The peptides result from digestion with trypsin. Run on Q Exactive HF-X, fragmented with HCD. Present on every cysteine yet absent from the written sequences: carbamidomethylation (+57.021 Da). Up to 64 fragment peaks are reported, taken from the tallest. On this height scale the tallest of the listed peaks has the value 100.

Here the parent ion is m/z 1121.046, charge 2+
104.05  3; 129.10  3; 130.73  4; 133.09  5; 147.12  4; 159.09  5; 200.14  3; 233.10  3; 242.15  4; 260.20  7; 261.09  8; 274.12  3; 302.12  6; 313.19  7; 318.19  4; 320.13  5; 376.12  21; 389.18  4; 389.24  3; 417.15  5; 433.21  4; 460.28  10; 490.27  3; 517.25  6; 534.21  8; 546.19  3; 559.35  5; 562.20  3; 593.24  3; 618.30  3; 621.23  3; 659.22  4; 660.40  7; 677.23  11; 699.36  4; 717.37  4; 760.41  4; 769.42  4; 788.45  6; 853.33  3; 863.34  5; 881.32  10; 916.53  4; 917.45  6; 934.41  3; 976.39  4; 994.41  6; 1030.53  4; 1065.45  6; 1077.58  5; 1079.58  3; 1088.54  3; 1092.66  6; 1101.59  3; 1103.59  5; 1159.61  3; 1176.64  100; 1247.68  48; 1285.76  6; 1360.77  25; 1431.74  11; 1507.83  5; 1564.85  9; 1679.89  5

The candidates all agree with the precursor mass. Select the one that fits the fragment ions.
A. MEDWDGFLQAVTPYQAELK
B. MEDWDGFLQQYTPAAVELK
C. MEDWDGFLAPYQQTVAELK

Selected: C, MEDWDGFLAPYQQTVAELK. Matching b and y ions: 15 for A, 15 for B and 19 for C.

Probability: 99%
Annotated peaks: {"y1": 147.12, "y2": 260.20, "y3": 389.24, "y4": 460.28, "y5": 559.35, "y6": 660.40, "y9": 1079.58, "y10": 1176.64, "y11": 1247.68, "y12": 1360.77, "y13": 1507.83, "y14": 1564.85, "y15": 1679.89, "b2": 261.09, "b3": 376.12, "b5": 677.23, "b7": 881.32, "b8": 994.41, "b9": 1065.45, "y1-H2O": 129.10, "y10-NH3": 1159.61, "b5-H2O": 659.22, "b8-H2O": 976.39, "a2": 233.10, "a7": 853.33, "int. DW-CO": 274.12, "int. DW": 302.12, "int. GFL": 318.19, "int. DGF": 320.13, "int. DWD": 417.15, "int. DGFL": 433.21, "int. PYQQ": 517.25, "int. PYQQT": 618.30, "int. PYQQTV": 717.37, "imm M": 104.05, "imm W": 159.09}